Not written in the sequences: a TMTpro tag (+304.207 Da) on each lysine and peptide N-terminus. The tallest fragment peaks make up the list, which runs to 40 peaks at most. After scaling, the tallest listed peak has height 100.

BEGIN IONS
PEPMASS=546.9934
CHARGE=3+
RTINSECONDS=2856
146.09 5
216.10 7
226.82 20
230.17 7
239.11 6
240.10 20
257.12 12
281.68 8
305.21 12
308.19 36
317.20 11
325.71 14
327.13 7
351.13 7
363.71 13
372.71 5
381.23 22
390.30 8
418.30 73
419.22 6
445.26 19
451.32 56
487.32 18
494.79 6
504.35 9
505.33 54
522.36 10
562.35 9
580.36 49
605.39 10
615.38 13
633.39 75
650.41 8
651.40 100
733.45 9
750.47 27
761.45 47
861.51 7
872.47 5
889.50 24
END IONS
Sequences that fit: {"LSQQQVAEK": 0.99}
Calculated monoisotopic mass: 1637.9598 Da
Intensity explained: 75%
Bonds covered: 8 of 8
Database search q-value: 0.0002
Observed mass: 1637.958 Da
Order not fixed by the main ion series: none
Marked peaks: 216.10 -> int SQ; 257.12 -> int QQ; 281.68 -> y2-H2O^2+; 305.21 -> tag ion; 317.20 -> y3-H2O^2+; 390.30 -> a1; 418.30 -> b1; 451.32 -> y1; 487.32 -> b2-H2O; 494.79 -> y6-H2O^2+; 505.33 -> b2; 562.35 -> y2-H2O; 580.36 -> y2; 605.39 -> a3; 615.38 -> b3-H2O; 633.39 -> b3; 651.40 -> y3; 733.45 -> a4; 750.47 -> y4; 761.45 -> b4; 861.51 -> y5-NH3; 872.47 -> b5-NH3; 889.50 -> b5

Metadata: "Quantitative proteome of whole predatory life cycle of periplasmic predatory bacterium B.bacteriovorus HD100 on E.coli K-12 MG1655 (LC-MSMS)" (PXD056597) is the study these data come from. Taxonomy: Bdellovibrio bacteriovorus HD100. Experimental condition: strain: HD100 and K-12 MG1655; material: cell pellet; genotype: wild type; medium: Ca/HEPES buffer. Protease used: trypsin. Analysis was carried out on Orbitrap Fusion Lumos.